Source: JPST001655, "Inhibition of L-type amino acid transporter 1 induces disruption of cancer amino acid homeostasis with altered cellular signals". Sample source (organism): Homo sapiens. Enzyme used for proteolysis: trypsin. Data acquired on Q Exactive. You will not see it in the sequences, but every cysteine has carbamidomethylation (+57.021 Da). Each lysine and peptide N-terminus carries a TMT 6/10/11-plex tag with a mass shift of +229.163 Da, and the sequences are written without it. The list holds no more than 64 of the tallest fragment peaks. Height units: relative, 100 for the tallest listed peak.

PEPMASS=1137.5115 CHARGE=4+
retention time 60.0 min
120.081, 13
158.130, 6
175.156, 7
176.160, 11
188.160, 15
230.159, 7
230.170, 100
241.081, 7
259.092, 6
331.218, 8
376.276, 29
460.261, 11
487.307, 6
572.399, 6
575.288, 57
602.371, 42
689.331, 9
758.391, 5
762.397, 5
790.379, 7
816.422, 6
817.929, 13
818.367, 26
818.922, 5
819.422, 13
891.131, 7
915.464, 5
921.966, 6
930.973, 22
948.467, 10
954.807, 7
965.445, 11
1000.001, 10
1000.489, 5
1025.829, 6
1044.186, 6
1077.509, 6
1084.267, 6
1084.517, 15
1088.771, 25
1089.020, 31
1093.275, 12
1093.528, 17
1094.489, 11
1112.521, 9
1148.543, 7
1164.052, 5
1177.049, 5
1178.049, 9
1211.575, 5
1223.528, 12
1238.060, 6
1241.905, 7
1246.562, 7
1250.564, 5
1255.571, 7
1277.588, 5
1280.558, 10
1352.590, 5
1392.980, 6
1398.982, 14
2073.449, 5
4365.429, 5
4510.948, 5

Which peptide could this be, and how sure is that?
{"TEDGGEFEEGASENNAKES[+79.9663]S[+79.9663]PEKEAEEGCPEK": "probable, 95%", "TEDGGEFEEGAS[+79.9663]ENNAKESS[+79.9663]PEKEAEEGCPEK": "outside chance, 5%"}
Same sequence; the site is what is uncertain.

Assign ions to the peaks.
imm(F)	120.081
tag ion	230.170
EE-H2O internal	241.081
EE internal	259.092
b1	331.218
y1	376.276
b2	460.261
y2-H2O	487.307
b3	575.288
y3	602.371
b5	689.331
y4	762.397
a6	790.379
y10²⁺	817.929
b6	818.367
y5	819.422
y12-H2O²⁺	921.966
y12²⁺	930.973
y6	948.467
b7	965.445
y7	1077.509
b8	1094.489
b17²⁺	1112.521
y8	1148.543
b18²⁺	1177.049
b9	1223.528
y9	1277.588
b10	1280.558

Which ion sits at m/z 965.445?
The ion at m/z 965.445 is b7, corresponding to the first 7 residues (TEDGGEF), charge 1+.

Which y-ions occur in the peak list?
y1, y3, y4, y5, y6, y7, y8, y9, y10 and y12.

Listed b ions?
b1, b2, b3, b5, b6, b7, b8, b9, b10, b17 and b18.

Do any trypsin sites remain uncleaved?
Cleavage was missed after K17 and K23, for a total of 2.